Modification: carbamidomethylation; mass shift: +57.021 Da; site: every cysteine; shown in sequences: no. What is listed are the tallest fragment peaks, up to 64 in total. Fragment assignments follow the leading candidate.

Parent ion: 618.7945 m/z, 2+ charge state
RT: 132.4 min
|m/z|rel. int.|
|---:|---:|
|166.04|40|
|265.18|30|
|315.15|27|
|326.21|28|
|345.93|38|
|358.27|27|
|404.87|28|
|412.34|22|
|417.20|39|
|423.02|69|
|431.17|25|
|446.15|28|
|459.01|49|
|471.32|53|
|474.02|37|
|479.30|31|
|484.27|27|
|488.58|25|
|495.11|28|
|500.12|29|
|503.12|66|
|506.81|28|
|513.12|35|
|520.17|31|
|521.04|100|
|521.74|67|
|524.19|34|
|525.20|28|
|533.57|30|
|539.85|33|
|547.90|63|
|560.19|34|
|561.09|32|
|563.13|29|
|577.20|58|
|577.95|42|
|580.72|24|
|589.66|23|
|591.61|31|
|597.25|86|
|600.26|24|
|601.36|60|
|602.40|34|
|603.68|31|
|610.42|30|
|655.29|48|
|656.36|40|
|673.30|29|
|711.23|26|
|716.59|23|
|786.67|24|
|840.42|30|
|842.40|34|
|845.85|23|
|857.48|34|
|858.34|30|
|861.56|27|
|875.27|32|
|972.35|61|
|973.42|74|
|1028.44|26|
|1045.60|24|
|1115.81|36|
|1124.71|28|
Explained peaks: 166.04 = y1 | 265.18 = y2 | 861.56 = y8 | 560.19 = b5 | 673.30 = b6 | 857.48 = b8 | 972.35 = b9 | 358.27 = b3-H2O
Call: EDMPSILADVF (fairly confident, 90%)
Explained intensity: 12%
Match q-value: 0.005
Species: Homo sapiens
Specificity: one end was not made by the enzyme
Order taken from the database: E1-M3, P4-S5, L7-A8

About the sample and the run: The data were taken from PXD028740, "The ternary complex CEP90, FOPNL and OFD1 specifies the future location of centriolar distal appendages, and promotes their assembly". This sample is of Homo sapiens origin. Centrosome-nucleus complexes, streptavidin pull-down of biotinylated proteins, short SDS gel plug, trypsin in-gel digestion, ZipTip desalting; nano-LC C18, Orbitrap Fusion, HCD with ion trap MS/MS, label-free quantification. Recorded for this sample: strain: HEK293 Flp-In T-REx; material: centrosome-nucleus complexes; extract: streptavidin pull-down (BioID). The digestion used trypsin. Fragmentation was carried out by CID, with Orbitrap Fusion as the instrument. Low-resolution MS/MS; allow 0.5 m/z on fragment masses.